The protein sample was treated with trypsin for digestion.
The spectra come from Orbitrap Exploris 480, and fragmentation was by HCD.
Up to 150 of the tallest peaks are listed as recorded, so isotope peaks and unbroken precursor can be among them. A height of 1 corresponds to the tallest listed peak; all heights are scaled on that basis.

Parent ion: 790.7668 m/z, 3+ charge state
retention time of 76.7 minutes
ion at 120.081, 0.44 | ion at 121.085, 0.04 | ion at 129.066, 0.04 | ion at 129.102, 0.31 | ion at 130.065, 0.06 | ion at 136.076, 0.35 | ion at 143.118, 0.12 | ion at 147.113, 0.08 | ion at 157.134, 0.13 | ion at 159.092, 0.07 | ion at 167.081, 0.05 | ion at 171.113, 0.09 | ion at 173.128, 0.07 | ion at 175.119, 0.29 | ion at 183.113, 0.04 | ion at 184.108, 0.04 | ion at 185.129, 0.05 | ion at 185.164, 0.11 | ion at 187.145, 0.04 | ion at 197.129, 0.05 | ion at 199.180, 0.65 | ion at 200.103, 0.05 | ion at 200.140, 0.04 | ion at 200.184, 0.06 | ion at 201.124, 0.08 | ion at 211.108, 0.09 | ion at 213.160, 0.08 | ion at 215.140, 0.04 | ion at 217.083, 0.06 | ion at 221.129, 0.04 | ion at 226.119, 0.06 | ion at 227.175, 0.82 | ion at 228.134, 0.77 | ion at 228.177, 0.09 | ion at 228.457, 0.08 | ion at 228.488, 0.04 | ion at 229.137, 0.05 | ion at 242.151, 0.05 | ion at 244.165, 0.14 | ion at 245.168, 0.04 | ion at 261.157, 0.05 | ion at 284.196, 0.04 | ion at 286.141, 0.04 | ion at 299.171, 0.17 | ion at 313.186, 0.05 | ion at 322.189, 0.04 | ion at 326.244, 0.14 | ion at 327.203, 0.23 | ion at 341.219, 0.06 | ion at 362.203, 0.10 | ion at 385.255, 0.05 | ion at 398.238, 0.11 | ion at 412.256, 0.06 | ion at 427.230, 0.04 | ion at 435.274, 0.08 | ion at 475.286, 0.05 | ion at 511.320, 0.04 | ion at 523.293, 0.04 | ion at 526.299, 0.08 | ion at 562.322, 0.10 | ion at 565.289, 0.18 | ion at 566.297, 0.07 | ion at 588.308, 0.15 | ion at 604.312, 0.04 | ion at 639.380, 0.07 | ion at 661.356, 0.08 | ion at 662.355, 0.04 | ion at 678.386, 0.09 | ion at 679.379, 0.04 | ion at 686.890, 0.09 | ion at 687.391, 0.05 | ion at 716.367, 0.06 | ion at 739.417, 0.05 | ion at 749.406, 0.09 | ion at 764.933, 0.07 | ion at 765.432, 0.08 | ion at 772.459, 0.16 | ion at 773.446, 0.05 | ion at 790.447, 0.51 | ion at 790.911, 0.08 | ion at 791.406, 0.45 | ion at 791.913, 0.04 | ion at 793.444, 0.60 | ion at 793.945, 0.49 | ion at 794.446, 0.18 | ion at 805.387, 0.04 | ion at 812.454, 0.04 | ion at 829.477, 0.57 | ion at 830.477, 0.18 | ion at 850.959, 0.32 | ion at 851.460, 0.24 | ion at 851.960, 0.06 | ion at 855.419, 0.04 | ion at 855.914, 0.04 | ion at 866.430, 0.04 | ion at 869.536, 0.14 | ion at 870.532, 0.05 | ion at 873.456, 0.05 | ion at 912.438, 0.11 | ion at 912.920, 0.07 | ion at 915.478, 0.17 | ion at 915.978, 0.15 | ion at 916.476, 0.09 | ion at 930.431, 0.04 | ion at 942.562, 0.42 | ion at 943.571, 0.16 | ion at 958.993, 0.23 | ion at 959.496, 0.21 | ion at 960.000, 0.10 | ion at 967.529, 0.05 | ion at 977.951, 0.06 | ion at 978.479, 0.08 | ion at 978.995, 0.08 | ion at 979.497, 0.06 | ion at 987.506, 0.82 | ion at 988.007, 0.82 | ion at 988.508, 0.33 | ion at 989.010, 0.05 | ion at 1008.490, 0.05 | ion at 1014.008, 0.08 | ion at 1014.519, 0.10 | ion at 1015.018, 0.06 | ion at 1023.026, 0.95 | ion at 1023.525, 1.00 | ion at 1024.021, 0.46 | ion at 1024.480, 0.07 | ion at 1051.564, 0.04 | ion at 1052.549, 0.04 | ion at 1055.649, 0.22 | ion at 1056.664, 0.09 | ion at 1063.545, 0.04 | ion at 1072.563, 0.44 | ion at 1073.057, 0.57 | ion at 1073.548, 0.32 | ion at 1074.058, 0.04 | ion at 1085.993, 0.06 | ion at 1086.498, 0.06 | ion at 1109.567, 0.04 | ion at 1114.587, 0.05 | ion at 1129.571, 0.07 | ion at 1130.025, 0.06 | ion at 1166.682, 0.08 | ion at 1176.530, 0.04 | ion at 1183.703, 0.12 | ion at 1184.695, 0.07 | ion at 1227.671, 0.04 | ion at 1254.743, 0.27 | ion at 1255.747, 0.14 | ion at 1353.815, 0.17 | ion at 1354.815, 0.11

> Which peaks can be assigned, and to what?
120.081	imm(F)
121.085	imm(F) iso1
129.066	int. AG
143.118	int. VA-28
171.113	int. VA
173.128	int. IS-28
175.119	y1
183.113	int. IS-18
185.164	int. LV-28
199.180	a2
200.184	a2 iso1
201.124	int. IS
213.160	int. LV
217.083	int. SE
227.175	b2
228.177	b2 iso1
242.151	int. QL
284.196	int. LVA
326.244	b3
341.219	int. VQL
385.255	y3
435.274	y8^2+
686.890	y12^2+
687.391	y12^2+ iso1
739.417	y7-17
764.933	y14^2+
765.432	y14^2+ iso1
793.444	y15^2+
793.945	y15^2+ iso1
794.446	y15^2+ iso2
850.959	y16^2+
851.460	y16^2+ iso1
851.960	y16^2+ iso2
869.536	y8
870.532	y8 iso1
915.478	y17^2+
915.978	y17^2+ iso1
916.476	y17^2+ iso2
958.993	y18^2+
959.496	y18^2+ iso1
960.000	y18^2+ iso2
967.529	y9-17
978.995	y19-17^2+
979.497	y19-17^2+ iso1
987.506	y19^2+
988.007	y19^2+ iso1
988.508	y19^2+ iso2
989.010	y19^2+ iso3
1023.026	y20^2+
1023.525	y20^2+ iso1
1024.021	y20^2+ iso2
1063.545	y21-18^2+
1072.563	y21^2+
1073.057	y21^2+ iso1

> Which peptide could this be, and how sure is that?
LLVAGSEDGGVQLFDISGRAPLR (prob. 99%)
Looks chimeric with: VQVAQILGPLSITNK (2+, m/z 790.97): y1 147.113, b2 228.134, y2 261.157, b3 327.203, y3 362.203, b4 398.238, y4 475.286, b5 526.299, y5 562.322, b6 639.380, y7 772.459, y8 829.477, y9 942.562, y10 1055.649, y11 1183.703, y12 1254.743, y13 1353.815